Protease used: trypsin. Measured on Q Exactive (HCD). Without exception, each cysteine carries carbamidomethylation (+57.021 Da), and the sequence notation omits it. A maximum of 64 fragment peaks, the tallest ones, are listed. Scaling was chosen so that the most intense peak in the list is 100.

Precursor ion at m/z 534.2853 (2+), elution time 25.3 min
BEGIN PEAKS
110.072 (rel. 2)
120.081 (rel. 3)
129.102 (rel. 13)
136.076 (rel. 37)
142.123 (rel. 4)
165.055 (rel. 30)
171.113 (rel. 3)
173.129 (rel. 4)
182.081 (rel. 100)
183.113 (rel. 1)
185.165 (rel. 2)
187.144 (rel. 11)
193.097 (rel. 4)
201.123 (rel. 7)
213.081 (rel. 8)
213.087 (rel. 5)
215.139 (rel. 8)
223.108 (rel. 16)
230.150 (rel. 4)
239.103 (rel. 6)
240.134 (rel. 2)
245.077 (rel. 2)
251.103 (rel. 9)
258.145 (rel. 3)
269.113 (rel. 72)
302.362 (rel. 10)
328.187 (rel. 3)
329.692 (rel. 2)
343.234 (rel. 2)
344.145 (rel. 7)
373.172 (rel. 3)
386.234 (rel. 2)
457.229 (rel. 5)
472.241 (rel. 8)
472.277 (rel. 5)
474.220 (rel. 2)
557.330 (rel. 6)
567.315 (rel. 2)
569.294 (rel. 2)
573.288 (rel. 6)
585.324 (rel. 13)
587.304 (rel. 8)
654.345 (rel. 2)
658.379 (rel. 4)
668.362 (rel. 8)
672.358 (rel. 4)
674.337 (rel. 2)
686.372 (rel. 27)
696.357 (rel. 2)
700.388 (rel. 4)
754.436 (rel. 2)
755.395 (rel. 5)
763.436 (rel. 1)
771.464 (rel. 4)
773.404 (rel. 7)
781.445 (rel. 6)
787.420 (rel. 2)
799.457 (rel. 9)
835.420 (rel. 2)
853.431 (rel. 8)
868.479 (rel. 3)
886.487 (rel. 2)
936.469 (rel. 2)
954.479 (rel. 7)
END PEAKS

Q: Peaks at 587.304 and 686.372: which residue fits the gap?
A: A gap of 99.068 fits valine (V), residue mass 99.068.

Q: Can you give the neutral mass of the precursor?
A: The neutral mass is 1066.556 Da, from (m/z − 1.00728) × 2.

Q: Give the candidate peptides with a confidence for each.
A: {"ITKEDVLSY": "very high, 99%"}

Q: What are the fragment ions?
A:
imm(Y)	136.076
int(LS-CO)	173.129
y1	182.081
int(LS-H2O)	183.113
a2	187.144
int(LS)	201.123
b2	215.139
int(TK)	230.150
int(KE-H2O)	240.134
int(ED)	245.077
y2-H2O	251.103
int(KE)	258.145
y2	269.113
int(DVL)	328.187
b3	343.234
int(EDV)	344.145
int(KED)	373.172
int(EDVL)	457.229
int(KEDV)	472.241
b4	472.277
int(TKED)	474.220
b5-H2O	569.294
b5	587.304
a6	658.379
b6-H2O	668.362
b6	686.372
a7	771.464
b7-H2O	781.445
b7	799.457
y7-H2O	835.420
y7	853.431
b8-H2O	868.479
b8	886.487
y8-H2O	936.469
y8	954.479

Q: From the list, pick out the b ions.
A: b2, b3, b4, b5, b6, b7 and b8.